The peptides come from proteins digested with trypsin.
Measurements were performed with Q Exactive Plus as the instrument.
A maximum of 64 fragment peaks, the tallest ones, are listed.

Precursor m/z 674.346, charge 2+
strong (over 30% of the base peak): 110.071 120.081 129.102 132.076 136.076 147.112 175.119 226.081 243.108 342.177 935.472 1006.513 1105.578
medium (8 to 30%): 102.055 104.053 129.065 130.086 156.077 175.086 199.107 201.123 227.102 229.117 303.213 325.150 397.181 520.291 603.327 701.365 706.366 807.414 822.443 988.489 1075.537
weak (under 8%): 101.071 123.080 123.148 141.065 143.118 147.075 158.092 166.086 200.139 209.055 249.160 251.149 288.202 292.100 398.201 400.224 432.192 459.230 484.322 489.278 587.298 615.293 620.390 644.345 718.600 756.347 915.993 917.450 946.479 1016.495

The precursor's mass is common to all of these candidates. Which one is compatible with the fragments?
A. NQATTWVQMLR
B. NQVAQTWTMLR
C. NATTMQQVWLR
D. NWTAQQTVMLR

The answer is B.

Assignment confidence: 0.99
Matched peaks: b2 (243.108), y8 (1006.513), y9 (1105.578), y7 (935.472), b2-NH3 (226.081), y1 (175.119), b3 (342.177), y6 (807.414), y5 (706.366), y4 (520.291), y8-H2O (988.489), Imm-M (104.053), b3-NH3 (325.150), y1-NH3 (158.092), Imm-Q (101.071), y2 (288.202), y7-H2O^2 (459.230)